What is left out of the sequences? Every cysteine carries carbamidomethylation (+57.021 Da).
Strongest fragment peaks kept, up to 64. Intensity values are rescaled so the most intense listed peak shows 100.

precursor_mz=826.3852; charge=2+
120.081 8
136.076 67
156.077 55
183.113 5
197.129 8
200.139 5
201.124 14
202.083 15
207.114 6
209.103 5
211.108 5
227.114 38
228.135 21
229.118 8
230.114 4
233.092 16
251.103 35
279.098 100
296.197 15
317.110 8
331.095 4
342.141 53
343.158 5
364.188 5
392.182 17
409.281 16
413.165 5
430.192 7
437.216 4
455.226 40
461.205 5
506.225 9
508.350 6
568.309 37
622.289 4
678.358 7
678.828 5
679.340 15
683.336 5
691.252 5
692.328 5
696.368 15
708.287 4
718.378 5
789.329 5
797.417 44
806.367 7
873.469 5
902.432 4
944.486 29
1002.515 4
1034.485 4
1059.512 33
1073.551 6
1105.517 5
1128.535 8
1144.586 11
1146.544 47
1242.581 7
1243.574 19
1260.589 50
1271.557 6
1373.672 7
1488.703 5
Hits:
* YDINSDFTQLLDAH 99%
Modifications: none
Molecular formula: C73H106N18O26
Backbone bonds with an ion: 13 of 13
Source protein: Peptidoglycan-associated lipoprotein (pal, A0A6L9JI69)
Assigned peaks: 156.08: y(1), 227.11: y(2), 342.14: y(3), 455.23: y(4), 568.31: y(5), 696.37: y(6), 797.42: y(7), 944.49: y(8), 1059.51: y(9), 1146.54: y(10), 1260.59: y(11), 1373.67: y(12), 1488.70: y(13), 279.10: b(2), 392.18: b(3), 506.23: b(4), 708.29: b(6), 209.10: y(2)-H2O, 437.22: y(4)-H2O, 678.36: y(6)-H2O, 679.34: y(6)-NH3, 1128.54: y(10)-H2O, 1242.58: y(11)-H2O, 622.29: y(11)-NH3 2+, 678.83: y(12)-NH3 2+, 691.25: b(6)-NH3, 251.10: a(2), 364.19: a(3), 200.14: internal IN-CO, 201.12: internal DI-CO, 202.08: internal NS, 228.14: internal IN, 229.12: internal DI, 230.11: internal TQ, 317.11: internal NSD, 343.16: internal DIN, 430.19: internal DINS, 120.08: immonium F, 136.08: immonium Y

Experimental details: The origin of the sample is Photorhabdus laumondii. Protease used: trypsin. Run on Q Exactive.